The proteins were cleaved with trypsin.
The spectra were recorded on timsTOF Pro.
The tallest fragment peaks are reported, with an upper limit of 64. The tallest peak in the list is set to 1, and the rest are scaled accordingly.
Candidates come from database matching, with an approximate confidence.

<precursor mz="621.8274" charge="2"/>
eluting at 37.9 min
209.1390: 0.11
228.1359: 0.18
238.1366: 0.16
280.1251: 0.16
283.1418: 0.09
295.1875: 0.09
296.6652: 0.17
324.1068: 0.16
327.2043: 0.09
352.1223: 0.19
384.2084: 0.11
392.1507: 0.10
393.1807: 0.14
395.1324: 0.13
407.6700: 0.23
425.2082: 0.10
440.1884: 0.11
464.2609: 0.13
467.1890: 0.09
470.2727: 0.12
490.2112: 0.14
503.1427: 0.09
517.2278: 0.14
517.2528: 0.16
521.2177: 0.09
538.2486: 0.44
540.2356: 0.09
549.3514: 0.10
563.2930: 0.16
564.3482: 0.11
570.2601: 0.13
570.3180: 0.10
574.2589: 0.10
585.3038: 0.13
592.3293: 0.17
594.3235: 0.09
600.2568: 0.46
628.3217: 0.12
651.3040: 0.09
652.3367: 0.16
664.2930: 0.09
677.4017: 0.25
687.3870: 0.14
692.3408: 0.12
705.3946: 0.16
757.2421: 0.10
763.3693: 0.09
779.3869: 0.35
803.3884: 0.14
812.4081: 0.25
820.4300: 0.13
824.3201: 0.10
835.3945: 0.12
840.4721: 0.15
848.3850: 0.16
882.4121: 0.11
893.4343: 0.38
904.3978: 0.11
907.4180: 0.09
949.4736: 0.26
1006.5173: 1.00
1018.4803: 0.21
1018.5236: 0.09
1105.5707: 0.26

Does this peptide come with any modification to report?
Modifications to report: none.

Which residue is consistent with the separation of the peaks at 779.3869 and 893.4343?
The observed gap, 114.0474, agrees with the residue mass of asparagine (N), 114.0429.

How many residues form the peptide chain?
Peptide length = 10 residues.

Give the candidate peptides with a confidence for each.
HVLNQIDEFK
How sure: almost certain, 99%

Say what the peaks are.
209.1390: a2; 296.6652: b5^2; 327.2043: int(VLN); 464.2609: b4; 521.2177: y4-NH3; 538.2486: y4; 687.3870: b6-H2O; 705.3946: b6; 779.3869: y6; 820.4300: b7; 893.4343: y7; 949.4736: b8; 1006.5173: y8

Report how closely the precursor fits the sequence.
The m/z should be 621.8275 in theory, so the error is -0.2 ppm.

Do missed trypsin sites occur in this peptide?
No.